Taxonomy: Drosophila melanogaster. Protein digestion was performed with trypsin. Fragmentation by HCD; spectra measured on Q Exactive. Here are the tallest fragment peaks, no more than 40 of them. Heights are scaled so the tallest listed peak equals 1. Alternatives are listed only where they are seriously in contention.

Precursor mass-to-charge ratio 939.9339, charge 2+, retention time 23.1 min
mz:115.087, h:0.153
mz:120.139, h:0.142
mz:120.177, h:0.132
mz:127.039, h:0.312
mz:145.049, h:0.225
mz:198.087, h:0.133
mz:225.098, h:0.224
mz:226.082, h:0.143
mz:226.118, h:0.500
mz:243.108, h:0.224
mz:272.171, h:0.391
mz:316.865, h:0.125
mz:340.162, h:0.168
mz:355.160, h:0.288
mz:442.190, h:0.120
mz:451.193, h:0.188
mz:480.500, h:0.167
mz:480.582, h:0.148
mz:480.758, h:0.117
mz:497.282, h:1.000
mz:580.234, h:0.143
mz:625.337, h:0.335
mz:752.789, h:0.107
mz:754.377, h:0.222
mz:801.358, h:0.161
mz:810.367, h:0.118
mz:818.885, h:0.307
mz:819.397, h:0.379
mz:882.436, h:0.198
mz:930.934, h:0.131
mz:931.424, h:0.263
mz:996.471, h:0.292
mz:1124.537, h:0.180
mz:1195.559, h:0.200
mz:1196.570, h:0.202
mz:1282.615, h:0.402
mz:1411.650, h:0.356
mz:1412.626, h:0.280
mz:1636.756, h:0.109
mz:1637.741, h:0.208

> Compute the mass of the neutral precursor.
Applying (m/z − 1.00728) × 2 yields 1877.853 Da.

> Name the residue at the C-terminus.
That is arginine (R).

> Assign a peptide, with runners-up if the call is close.
QNPQESAQNQEQPQPR (99%)

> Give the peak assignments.
497.282 y4+, 226.118 int PQ, 1282.615 y11+, 272.171 y2+, 1411.650 y12+, 625.337 y5+, 818.885 y14++, 996.471 y8+, 355.160 int PQE, 931.424 p-NH3++, 243.108 b2+, 225.098 b2-H2O+, 754.377 y6+, 1196.570 y10+ isotope, 1195.559 y10+, 882.436 y7+, 451.193 b4-NH3+, 1124.537 y9+, 340.162 b3+, 226.082 b2-NH3+, 580.234 b5-NH3+, 930.934 p-H2O++, 442.190 int PQES, 810.367 y14-NH3++, 1636.756 y14+

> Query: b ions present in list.
b2 and b3.